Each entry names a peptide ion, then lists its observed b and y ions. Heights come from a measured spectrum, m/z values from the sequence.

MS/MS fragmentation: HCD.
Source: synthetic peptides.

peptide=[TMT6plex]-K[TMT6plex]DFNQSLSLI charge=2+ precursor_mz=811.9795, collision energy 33
m/z: 245.186 Int.: 40 [y2]
m/z: 546.316 Int.: 180 [b5^2]
m/z: 587.428 Int.: 20 [b1]
m/z: 589.832 Int.: 550 [b6^2]
m/z: 646.374 Int.: 530 [b7^2]
m/z: 689.890 Int.: 1000 [b8^2]
m/z: 702.455 Int.: 60 [b2]
m/z: 746.432 Int.: 280 [b9^2]
m/z: 849.523 Int.: 20 [b3]
m/z: 963.566 Int.: 20 [b4]
m/z: 1091.625 Int.: 30 [b5]
m/z: 1178.657 Int.: 40 [b6]
m/z: 1291.741 Int.: 30 [b7]
m/z: 1378.773 Int.: 10 [b8]

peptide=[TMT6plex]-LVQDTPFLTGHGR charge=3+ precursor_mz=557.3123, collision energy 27
m/z: 175.119 Int.: 20 [y1]
m/z: 185.103 Int.: 30 [y3^2]
m/z: 213.614 Int.: 30 [y4^2]
m/z: 232.140 Int.: 60 [y2]
m/z: 264.138 Int.: 110 [y5^2]
m/z: 320.680 Int.: 110 [y6^2]
m/z: 343.254 Int.: 80 [b1]
m/z: 369.199 Int.: 90 [y3]
m/z: 426.221 Int.: 390 [y4]
m/z: 442.323 Int.: 270 [b2]
m/z: 442.741 Int.: 1000 [y8^2]
m/z: 493.264 Int.: 200 [y9^2]
m/z: 527.268 Int.: 860 [y5]
m/z: 570.381 Int.: 230 [b3]
m/z: 640.353 Int.: 570 [y6]
m/z: 685.408 Int.: 770 [b4]
m/z: 719.898 Int.: 10 [b11^2]
m/z: 748.409 Int.: 10 [b12^2]
m/z: 786.456 Int.: 970 [b5]
m/z: 884.474 Int.: 680 [y8]
m/z: 985.521 Int.: 20 [y9]
m/z: 1030.577 Int.: 220 [b7]
m/z: 1100.548 Int.: 20 [y10]
m/z: 1143.661 Int.: 20 [b8]

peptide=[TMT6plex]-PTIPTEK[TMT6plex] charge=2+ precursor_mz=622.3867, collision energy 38
m/z: 376.276 Int.: 380 [y1]
m/z: 428.271 Int.: 390 [b2]
m/z: 505.318 Int.: 70 [y2]
m/z: 541.355 Int.: 430 [b3]
m/z: 703.419 Int.: 1000 [y4]
m/z: 816.503 Int.: 80 [y5]
m/z: 917.551 Int.: 50 [y6]

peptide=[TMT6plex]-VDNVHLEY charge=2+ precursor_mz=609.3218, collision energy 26
m/z: 182.081 Int.: 30 [y1]
m/z: 311.124 Int.: 30 [y2]
m/z: 397.722 Int.: 940 [b5^2]
m/z: 424.208 Int.: 40 [y3]
m/z: 444.266 Int.: 40 [b2]
m/z: 454.264 Int.: 450 [b6^2]
m/z: 518.785 Int.: 1000 [b7^2]
m/z: 558.308 Int.: 50 [b3]
m/z: 561.267 Int.: 80 [y4]
m/z: 657.377 Int.: 550 [b4]
m/z: 774.378 Int.: 20 [y6]
m/z: 794.436 Int.: 270 [b5]
m/z: 907.520 Int.: 50 [b6]

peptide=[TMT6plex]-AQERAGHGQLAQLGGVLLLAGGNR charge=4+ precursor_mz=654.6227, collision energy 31
m/z: 175.119 Int.: 40 [y1]
m/z: 289.162 Int.: 10 [y2]
m/z: 294.167 Int.: 20 [y6^2]
m/z: 346.183 Int.: 70 [y3]
m/z: 350.709 Int.: 10 [y7^2]
m/z: 388.874 Int.: 70 [b9^3]
m/z: 403.205 Int.: 530 [y4]
m/z: 407.251 Int.: 20 [y8^2]
m/z: 426.569 Int.: 100 [b10^3]
m/z: 450.248 Int.: 120 [b11^3]
m/z: 474.242 Int.: 680 [y5]
m/z: 490.267 Int.: 30 [b7^2]
m/z: 492.934 Int.: 420 [b12^3]
m/z: 518.778 Int.: 10 [b8^2]
m/z: 530.628 Int.: 170 [b13^3]
m/z: 549.636 Int.: 200 [b14^3]
m/z: 568.643 Int.: 750 [b15^3]
m/z: 582.807 Int.: 110 [b9^2]
m/z: 587.326 Int.: 680 [y6]
m/z: 592.008 Int.: 20 [y18^3]
m/z: 601.666 Int.: 480 [b16^3]
m/z: 639.349 Int.: 360 [b10^2]
m/z: 674.868 Int.: 310 [b11^2]
m/z: 677.055 Int.: 40 [b18^3]
m/z: 700.410 Int.: 490 [y7]
m/z: 738.897 Int.: 550 [b12^2]
m/z: 795.439 Int.: 140 [b13^2]
m/z: 813.494 Int.: 350 [y8]
m/z: 823.950 Int.: 130 [b14^2]
m/z: 852.461 Int.: 1000 [b15^2]
m/z: 901.995 Int.: 880 [b16^2]
m/z: 912.562 Int.: 30 [y9]
m/z: 958.537 Int.: 440 [b17^2]
m/z: 969.584 Int.: 100 [y10]
m/z: 1015.079 Int.: 140 [b18^2]
m/z: 1026.605 Int.: 240 [y11]
m/z: 1139.690 Int.: 60 [y12]
m/z: 1267.748 Int.: 20 [y13]

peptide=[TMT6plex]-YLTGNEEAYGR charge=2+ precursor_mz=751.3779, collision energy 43
m/z: 175.119 Int.: 590 [y1]
m/z: 232.140 Int.: 180 [y2]
m/z: 393.234 Int.: 1000 [b1]
m/z: 395.204 Int.: 180 [y3]
m/z: 466.241 Int.: 570 [y4]
m/z: 506.318 Int.: 440 [b2]
m/z: 595.283 Int.: 280 [y5]
m/z: 607.365 Int.: 280 [b3]
m/z: 664.387 Int.: 200 [b4]
m/z: 724.326 Int.: 70 [y6]
m/z: 778.430 Int.: 360 [b5]
m/z: 838.369 Int.: 50 [y7]
m/z: 895.390 Int.: 170 [y8]
m/z: 907.472 Int.: 320 [b6]
m/z: 996.438 Int.: 230 [y9]
m/z: 1036.515 Int.: 260 [b7]
m/z: 1107.552 Int.: 120 [b8]
m/z: 1109.522 Int.: 200 [y10]
m/z: 1327.637 Int.: 90 [b10]

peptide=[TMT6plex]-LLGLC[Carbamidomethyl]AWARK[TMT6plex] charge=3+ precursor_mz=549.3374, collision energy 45
m/z: 266.692 Int.: 10 [y2^2]
m/z: 302.211 Int.: 20 [y3^2]
m/z: 343.254 Int.: 690 [b1]
m/z: 376.276 Int.: 560 [y1]
m/z: 395.250 Int.: 20 [y4^2]
m/z: 430.769 Int.: 40 [y5^2]
m/z: 456.338 Int.: 330 [b2]
m/z: 510.784 Int.: 30 [y6^2]
m/z: 513.360 Int.: 1000 [b3]
m/z: 532.377 Int.: 20 [y2]
m/z: 567.326 Int.: 30 [y7^2]
m/z: 595.837 Int.: 70 [y8^2]
m/z: 603.414 Int.: 40 [y3]
m/z: 626.444 Int.: 530 [b4]
m/z: 635.868 Int.: 20 [b9^2]
m/z: 652.379 Int.: 170 [y9^2]
m/z: 786.474 Int.: 290 [b5]
m/z: 789.493 Int.: 40 [y4]
m/z: 857.512 Int.: 160 [b6]
m/z: 860.530 Int.: 50 [y5]
m/z: 1020.561 Int.: 90 [y6]
m/z: 1043.591 Int.: 30 [b7]
m/z: 1114.628 Int.: 40 [b8]
m/z: 1133.645 Int.: 130 [y7]
m/z: 1190.667 Int.: 130 [y8]
m/z: 1303.751 Int.: 50 [y9]

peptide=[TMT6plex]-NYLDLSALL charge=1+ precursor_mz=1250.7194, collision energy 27
m/z: 344.213 Int.: 160 [b1]
m/z: 507.276 Int.: 250 [b2]
m/z: 620.361 Int.: 210 [b3]
m/z: 735.387 Int.: 1000 [b4]
m/z: 848.472 Int.: 460 [b5]
m/z: 935.504 Int.: 370 [b6]
m/z: 1006.541 Int.: 390 [b7]
m/z: 1119.625 Int.: 270 [b8]